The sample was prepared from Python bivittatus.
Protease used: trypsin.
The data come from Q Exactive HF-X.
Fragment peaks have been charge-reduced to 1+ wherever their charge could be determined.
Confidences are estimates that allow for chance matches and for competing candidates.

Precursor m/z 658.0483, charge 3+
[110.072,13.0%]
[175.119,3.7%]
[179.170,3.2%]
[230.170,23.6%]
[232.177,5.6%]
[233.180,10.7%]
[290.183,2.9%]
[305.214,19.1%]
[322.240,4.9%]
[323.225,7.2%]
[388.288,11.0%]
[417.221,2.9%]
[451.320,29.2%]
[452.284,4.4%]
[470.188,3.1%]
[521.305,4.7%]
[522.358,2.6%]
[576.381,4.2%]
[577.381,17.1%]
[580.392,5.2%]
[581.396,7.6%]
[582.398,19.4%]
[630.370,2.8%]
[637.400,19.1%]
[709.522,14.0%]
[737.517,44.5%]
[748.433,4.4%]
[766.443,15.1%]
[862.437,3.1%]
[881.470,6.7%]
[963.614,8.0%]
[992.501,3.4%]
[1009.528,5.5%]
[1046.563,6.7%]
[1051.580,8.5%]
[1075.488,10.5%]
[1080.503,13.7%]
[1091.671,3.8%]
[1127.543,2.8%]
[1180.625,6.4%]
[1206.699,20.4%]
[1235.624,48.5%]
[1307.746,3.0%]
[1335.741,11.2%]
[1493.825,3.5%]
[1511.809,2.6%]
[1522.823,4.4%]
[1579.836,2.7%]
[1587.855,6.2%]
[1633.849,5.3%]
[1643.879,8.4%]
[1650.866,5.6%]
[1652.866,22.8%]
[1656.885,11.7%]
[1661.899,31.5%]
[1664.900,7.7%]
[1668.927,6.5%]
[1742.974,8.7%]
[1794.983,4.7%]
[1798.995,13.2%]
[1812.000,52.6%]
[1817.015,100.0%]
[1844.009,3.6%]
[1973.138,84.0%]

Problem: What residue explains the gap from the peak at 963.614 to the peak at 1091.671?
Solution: The gap comes to 128.057. The residue that fits is glutamine (Q), residue mass 128.059.

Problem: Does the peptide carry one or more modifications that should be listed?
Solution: Yes, the peptide is modified: a TMTpro tag on the N-terminus, a TMTpro tag on K1 and a TMTpro tag on K8.

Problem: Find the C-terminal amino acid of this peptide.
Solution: It is lysine (K).

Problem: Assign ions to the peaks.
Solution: 451.320 is y1 | 637.400 is y2 | 766.443 is y3 | 881.470 is y4 | 1009.528 is y5 | 1235.624 is y7 | 737.517 is b1 | 963.614 is b3 | 1091.671 is b4 | 1206.699 is b5 | 1335.741 is b6 | 748.433 is y3-18 | 992.501 is y5-17 | 709.522 is a1 | 1307.746 is a6 | 470.188 is internal-PEQD | 305.214 is intact tag

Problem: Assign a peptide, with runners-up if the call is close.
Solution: {"[TMTpro]-K[TMTpro]PEQDEWK[TMTpro]": 0.99}

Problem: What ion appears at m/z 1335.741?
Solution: Assignment for m/z 1335.741: b6, i.e. the first 6 residues (KPEQDE), charge 1+.

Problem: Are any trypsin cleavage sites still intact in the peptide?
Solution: No, none.

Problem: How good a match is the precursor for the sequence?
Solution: Compared with the calculated m/z (658.0488), the error amounts to -0.8 ppm.

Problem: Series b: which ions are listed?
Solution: b1, b3, b4, b5 and b6.